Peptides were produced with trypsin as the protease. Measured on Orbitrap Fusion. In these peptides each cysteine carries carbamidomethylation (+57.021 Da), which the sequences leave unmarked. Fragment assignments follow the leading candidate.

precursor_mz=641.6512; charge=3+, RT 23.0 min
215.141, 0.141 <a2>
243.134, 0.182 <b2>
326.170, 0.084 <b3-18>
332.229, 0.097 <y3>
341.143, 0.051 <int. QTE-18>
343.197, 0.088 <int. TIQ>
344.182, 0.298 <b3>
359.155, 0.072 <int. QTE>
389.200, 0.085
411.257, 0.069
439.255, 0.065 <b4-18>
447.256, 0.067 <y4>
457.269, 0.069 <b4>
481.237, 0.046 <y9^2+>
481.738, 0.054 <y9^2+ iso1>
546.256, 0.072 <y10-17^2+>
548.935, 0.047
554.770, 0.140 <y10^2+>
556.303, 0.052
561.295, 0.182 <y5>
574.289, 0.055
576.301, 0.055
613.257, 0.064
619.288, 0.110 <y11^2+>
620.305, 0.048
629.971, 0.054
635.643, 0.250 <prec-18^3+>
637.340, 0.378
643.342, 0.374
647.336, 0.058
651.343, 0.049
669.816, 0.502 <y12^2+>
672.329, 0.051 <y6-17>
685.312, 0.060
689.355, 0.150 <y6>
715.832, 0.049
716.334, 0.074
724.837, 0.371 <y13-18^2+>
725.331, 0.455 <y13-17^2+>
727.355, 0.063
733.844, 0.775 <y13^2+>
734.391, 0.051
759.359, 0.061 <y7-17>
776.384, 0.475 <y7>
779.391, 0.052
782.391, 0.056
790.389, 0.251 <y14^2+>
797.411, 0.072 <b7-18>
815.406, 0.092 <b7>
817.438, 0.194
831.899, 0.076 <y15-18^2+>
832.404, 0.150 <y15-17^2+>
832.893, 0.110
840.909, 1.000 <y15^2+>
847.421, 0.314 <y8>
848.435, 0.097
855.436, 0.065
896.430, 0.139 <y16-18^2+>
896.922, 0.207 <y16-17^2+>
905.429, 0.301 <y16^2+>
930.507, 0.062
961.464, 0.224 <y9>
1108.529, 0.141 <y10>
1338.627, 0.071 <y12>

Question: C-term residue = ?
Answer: It is lysine (K).

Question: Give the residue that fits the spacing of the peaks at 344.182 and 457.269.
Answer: Between the peaks lies a gap of 113.087, matching leucine or isoleucine (L/I), for which the residue mass is 113.084.

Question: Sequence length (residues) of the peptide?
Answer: A total of 17 residues.

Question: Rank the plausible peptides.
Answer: LETIQTEFNASQNDGKK, 99%

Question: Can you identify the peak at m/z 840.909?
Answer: Peak m/z 840.909 -> y15^2+: the last 15 residues (TIQTEFNASQNDGKK), charge 2+.

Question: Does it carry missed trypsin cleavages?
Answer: 1 missed, following K16.

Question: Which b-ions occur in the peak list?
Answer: b2, b3, b4 and b7.